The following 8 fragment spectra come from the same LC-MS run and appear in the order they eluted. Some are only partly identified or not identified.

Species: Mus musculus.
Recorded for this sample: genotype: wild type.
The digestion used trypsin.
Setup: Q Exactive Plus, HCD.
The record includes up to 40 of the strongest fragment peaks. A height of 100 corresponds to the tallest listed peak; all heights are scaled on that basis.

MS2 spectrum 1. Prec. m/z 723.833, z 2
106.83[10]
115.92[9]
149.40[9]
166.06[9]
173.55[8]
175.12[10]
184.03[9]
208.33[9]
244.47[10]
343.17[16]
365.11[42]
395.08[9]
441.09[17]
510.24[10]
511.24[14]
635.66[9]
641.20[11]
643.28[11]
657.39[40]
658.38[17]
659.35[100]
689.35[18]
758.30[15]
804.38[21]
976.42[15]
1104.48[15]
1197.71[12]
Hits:
  ARDQGN[Deamidated]DSASTAPR 90%
Protein's organism: Mus musculus; Observed mass: 1445.651 Da
Annotated peaks:
106.83[10] <?>
115.92[9] <?>
149.40[9] <?>
166.06[9] <?>
173.55[8] <?>
175.12[10] <y1>
184.03[9] <?>
208.33[9] <?>
244.47[10] <?>
343.17[16] <b3>
365.11[42] <?>
395.08[9] <?>
441.09[17] <?>
510.24[10] <b5-H2O>
511.24[14] <?>
635.66[9] <?>
641.20[11] <?>
643.28[11] <b6>
657.39[40] <?>
658.38[17] <?>
659.35[100] <?>
689.35[18] <y7>
758.30[15] <b7>
804.38[21] <y8>
976.42[15] <y10>
1104.48[15] <b11>
1197.71[12] <?>

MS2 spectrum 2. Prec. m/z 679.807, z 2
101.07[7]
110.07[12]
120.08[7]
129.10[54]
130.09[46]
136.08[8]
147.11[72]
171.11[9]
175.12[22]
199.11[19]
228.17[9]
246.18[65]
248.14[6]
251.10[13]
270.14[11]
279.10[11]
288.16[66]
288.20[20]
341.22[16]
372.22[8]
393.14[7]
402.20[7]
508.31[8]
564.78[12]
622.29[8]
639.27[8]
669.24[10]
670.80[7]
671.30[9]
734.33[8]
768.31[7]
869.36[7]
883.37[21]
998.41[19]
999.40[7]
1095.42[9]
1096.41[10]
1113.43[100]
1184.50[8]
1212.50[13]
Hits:
  DDTLH[Carbamidomethyl]ETEDVK 70%
Observed mass: 1357.599 Da
Annotated peaks:
101.07[7] <?>
110.07[12] <imm H>
120.08[7] <?>
129.10[54] <y1-H2O>
130.09[46] <y1-NH3>
136.08[8] <?>
147.11[72] <y1>
171.11[9] <?>
175.12[22] <?>
199.11[19] <?>
228.17[9] <y2-H2O>
246.18[65] <y2>
248.14[6] <?>
251.10[13] <?>
270.14[11] <?>
279.10[11] <?>
288.16[66] <?>
288.20[20] <?>
341.22[16] <?>
372.22[8] <?>
393.14[7] <?>
402.20[7] <?>
508.31[8] <?>
564.78[12] <y9 2+>
622.29[8] <y10 2+>
639.27[8] <b5>
669.24[10] <?>
670.80[7] <precursor-H2O 2+>
671.30[9] <precursor-NH3 2+>
734.33[8] <?>
768.31[7] <b6>
869.36[7] <b7>
883.37[21] <?>
998.41[19] <b8>
999.40[7] <?>
1095.42[9] <b9-H2O>
1096.41[10] <b9-H2O 13C>
1113.43[100] <b9>
1184.50[8] <a10>
1212.50[13] <b10>

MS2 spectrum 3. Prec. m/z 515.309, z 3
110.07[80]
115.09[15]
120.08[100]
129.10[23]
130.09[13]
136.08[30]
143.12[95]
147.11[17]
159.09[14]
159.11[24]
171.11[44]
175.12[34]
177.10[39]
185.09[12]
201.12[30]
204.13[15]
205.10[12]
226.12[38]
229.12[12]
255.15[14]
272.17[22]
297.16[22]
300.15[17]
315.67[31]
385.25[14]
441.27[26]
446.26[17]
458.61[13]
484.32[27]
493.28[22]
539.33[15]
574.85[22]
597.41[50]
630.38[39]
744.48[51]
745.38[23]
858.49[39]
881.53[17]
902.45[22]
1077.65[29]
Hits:
  VAPQAPVHFLVIPR 99%
Protein's organism: Mus musculus; Observed mass: 1542.905 Da
Annotated peaks:
110.07[80] <imm H>
115.09[15] <?>
120.08[100] <imm F>
129.10[23] <?>
130.09[13] <?>
136.08[30] <?>
143.12[95] <a2>
147.11[17] <?>
159.09[14] <?>
159.11[24] <?>
171.11[44] <b2>
175.12[34] <y1>
177.10[39] <?>
185.09[12] <?>
201.12[30] <?>
204.13[15] <?>
205.10[12] <?>
226.12[38] <int. PQ>
229.12[12] <?>
255.15[14] <y2-NH3>
272.17[22] <y2>
297.16[22] <int. APQ>
300.15[17] <?>
315.67[31] <?>
385.25[14] <y3>
441.27[26] <y7 2+>
446.26[17] <?>
458.61[13] <y12 3+>
484.32[27] <y4>
493.28[22] <int. PQAPV>
539.33[15] <y9 2+>
574.85[22] <y10 2+>
597.41[50] <y5>
630.38[39] <?>
744.48[51] <y6>
745.38[23] <?>
858.49[39] <?>
881.53[17] <y7>
902.45[22] <?>
1077.65[29] <y9>

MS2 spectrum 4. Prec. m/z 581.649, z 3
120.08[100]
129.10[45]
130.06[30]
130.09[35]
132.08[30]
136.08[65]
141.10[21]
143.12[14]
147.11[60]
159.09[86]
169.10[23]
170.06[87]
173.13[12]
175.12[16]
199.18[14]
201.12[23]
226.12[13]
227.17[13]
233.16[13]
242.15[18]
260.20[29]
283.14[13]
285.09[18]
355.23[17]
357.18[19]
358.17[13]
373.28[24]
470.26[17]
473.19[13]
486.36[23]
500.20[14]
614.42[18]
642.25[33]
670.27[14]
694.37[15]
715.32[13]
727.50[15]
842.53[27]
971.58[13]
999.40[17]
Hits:
  WDGK[Carbamidomethyl]DLEDLQILIK 55%
  WDGKD[Carbamidomethyl]LEDLQILIK 10%
The fragments leave the site open.
Observed mass: 1741.925 Da
Annotated peaks, taking the likeliest candidate:
120.08[100] <?>
129.10[45] <y1-H2O>
130.06[30] <?>
130.09[35] <y1-NH3>
132.08[30] <?>
136.08[65] <?>
141.10[21] <?>
143.12[14] <?>
147.11[60] <y1>
159.09[86] <imm W>
169.10[23] <?>
170.06[87] <?>
173.13[12] <?>
175.12[16] <?>
199.18[14] <?>
201.12[23] <?>
226.12[13] <?>
227.17[13] <?>
233.16[13] <?>
242.15[18] <?>
260.20[29] <y2>
283.14[13] <?>
285.09[18] <?>
355.23[17] <int. LQI>
357.18[19] <int. DLQ>
358.17[13] <int. DGK[Carbamidomethyl]>
373.28[24] <y3>
470.26[17] <int. DLQI>
473.19[13] <?>
486.36[23] <y4>
500.20[14] <b8-NH3 2+>
614.42[18] <y5>
642.25[33] <b5-NH3>
670.27[14] <?>
694.37[15] <?>
715.32[13] <?>
727.50[15] <y6>
842.53[27] <y7>
971.58[13] <y8>
999.40[17] <b8-NH3>

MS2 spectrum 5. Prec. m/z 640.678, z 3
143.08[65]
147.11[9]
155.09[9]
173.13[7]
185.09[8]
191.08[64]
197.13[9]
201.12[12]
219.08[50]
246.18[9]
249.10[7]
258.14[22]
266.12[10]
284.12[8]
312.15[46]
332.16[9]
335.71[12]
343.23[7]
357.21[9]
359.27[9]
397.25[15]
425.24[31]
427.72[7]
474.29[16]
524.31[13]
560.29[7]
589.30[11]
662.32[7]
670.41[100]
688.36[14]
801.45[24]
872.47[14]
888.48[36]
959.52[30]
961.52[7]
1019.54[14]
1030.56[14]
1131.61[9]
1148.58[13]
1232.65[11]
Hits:
  SMISGLVTTAASMPVDIVK 99%
Protein's organism: Mus musculus; Observed mass: 1919.012 Da
Annotated peaks:
143.08[65] <int. AA>
147.11[9] <y1>
155.09[9] <?>
173.13[7] <int. IS-CO>
185.09[8] <?>
191.08[64] <a2>
197.13[9] <int. PV>
201.12[12] <int. IS>
219.08[50] <b2>
246.18[9] <y2>
249.10[7] <?>
258.14[22] <int. ISG>
266.12[10] <?>
284.12[8] <?>
312.15[46] <int. PVD>
332.16[9] <b3>
335.71[12] <y6 2+>
343.23[7] <?>
357.21[9] <int. SGLV>
359.27[9] <y3>
397.25[15] <?>
425.24[31] <int. PVDI>
427.72[7] <?>
474.29[16] <y4>
524.31[13] <int. PVDIV>
560.29[7] <?>
589.30[11] <b6>
662.32[7] <?>
670.41[100] <y6>
688.36[14] <b7>
801.45[24] <y7>
872.47[14] <?>
888.48[36] <y8>
959.52[30] <y9>
961.52[7] <?>
1019.54[14] <?>
1030.56[14] <y10>
1131.61[9] <y11>
1148.58[13] <?>
1232.65[11] <y12>

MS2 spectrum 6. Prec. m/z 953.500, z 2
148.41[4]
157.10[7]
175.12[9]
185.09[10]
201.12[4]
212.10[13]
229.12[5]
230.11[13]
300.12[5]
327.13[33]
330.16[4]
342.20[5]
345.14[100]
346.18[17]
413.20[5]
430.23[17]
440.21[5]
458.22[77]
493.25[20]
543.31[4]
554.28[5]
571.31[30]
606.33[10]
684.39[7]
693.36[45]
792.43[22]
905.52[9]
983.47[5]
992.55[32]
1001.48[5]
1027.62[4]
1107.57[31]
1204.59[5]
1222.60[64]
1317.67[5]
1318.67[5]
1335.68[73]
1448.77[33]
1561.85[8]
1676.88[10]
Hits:
  [Carbamidomethyl]-ATDLLLDDSLVSLFGNR 70%
Observed mass: 1904.985 Da
Annotated peaks:
148.41[4] <?>
157.10[7] <?>
175.12[9] <y1>
185.09[10] <?>
201.12[4] <int. SL>
212.10[13] <b2-H2O>
229.12[5] <int. DL>
230.11[13] <b2>
300.12[5] <?>
327.13[33] <b3-H2O>
330.16[4] <int. TDL>
342.20[5] <int. DLL>
345.14[100] <b3>
346.18[17] <y3>
413.20[5] <?>
430.23[17] <a4>
440.21[5] <b4-H2O>
458.22[77] <b4>
493.25[20] <y4>
543.31[4] <a5>
554.28[5] <?>
571.31[30] <b5>
606.33[10] <y5>
684.39[7] <b6>
693.36[45] <y6>
792.43[22] <y7>
905.52[9] <y8>
983.47[5] <b9-H2O>
992.55[32] <y9>
1001.48[5] <b9>
1027.62[4] <?>
1107.57[31] <y10>
1204.59[5] <y11-H2O>
1222.60[64] <y11>
1317.67[5] <y12-H2O>
1318.67[5] <y12-NH3>
1335.68[73] <y12>
1448.77[33] <y13>
1561.85[8] <y14>
1676.88[10] <y15>

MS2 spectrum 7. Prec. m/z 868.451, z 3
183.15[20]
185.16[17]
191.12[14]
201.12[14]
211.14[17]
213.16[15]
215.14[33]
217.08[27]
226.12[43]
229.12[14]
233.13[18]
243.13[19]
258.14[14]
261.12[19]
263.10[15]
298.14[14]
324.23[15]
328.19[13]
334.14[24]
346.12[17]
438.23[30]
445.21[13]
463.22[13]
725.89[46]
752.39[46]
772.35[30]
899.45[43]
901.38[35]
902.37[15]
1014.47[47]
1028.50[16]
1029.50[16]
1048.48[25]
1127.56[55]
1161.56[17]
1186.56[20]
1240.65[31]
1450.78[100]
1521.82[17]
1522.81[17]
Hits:
  ATAFN[Deamidated]LSVEFAPIILLESHC[Carbamidomethyl]AAAR selected as M+1 80%
  ATAFNLSVEFAPIILLESHC[Carbamidomethyl]AAAR selected as M+2 10%
The extra dalton could be deamidation or an isotope peak.
Protein's organism: Mus musculus; Observed mass: 2602.331 Da (M+1 peak)
Annotated peaks, taking the likeliest candidate:
183.15[20] <int. PI-CO>
185.16[17] <?>
191.12[14] <?>
201.12[14] <int. LS>
211.14[17] <int. PI>
213.16[15] <?>
215.14[33] <int. LE-CO>
217.08[27] <int. ES>
226.12[43] <b3-H2O>
229.12[14] <int. N[Deamidated]L>
233.13[18] <?>
243.13[19] <int. LE>
258.14[14] <?>
261.12[19] <?>
263.10[15] <int. FN[Deamidated]>
298.14[14] <?>
324.23[15] <int. PII>
328.19[13] <?>
334.14[24] <int. AFN[Deamidated]>
346.12[17] <?>
438.23[30] <?>
445.21[13] <int. EFAP>
463.22[13] <int. FN[Deamidated]LS>
725.89[46] <y13 2+>
752.39[46] <?>
772.35[30] <y7>
899.45[43] <y16 2+>
901.38[35] <y8>
902.37[15] <?>
1014.47[47] <y9>
1028.50[16] <?>
1029.50[16] <?>
1048.48[25] <?>
1127.56[55] <y10>
1161.56[17] <?>
1186.56[20] <?>
1240.65[31] <y11>
1450.78[100] <y13>
1521.82[17] <y14>
1522.81[17] <?>

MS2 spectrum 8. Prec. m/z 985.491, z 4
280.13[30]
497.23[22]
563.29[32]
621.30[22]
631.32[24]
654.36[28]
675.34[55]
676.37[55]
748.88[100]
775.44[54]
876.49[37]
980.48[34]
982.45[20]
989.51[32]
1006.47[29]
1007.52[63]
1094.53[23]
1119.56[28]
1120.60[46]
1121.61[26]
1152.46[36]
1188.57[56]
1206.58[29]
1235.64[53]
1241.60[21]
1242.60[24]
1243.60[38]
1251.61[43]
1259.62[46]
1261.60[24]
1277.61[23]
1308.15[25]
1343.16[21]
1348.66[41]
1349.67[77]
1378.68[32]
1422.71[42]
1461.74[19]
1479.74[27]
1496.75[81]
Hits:
  AALPSHVVTMLDNFPTNLHPMSQLSAAITALNSESNF 90%
Protein's organism: Mus musculus; Observed mass: 3937.935 Da
Annotated peaks:
280.13[30] <y2>
497.23[22] <?>
563.29[32] <int. PTNLH>
621.30[22] <?>
631.32[24] <?>
654.36[28] <?>
675.34[55] <b13 2+>
676.37[55] <b7>
748.88[100] <b14 2+>
775.44[54] <b8>
876.49[37] <b9>
980.48[34] <?>
982.45[20] <y9>
989.51[32] <b10-H2O>
1006.47[29] <?>
1007.52[63] <b10>
1094.53[23] <?>
1119.56[28] <b32 3+>
1120.60[46] <b11>
1121.61[26] <?>
1152.46[36] <?>
1188.57[56] <?>
1206.58[29] <?>
1235.64[53] <b12>
1241.60[21] <?>
1242.60[24] <b23-H2O 2+>
1243.60[38] <?>
1251.61[43] <b23 2+>
1259.62[46] <?>
1261.60[24] <?>
1277.61[23] <?>
1308.15[25] <b24 2+>
1343.16[21] <b25-NH3 2+>
1348.66[41] <?>
1349.67[77] <b13>
1378.68[32] <b26-NH3 2+>
1422.71[42] <b27 2+>
1461.74[19] <?>
1479.74[27] <b14-NH3>
1496.75[81] <b14>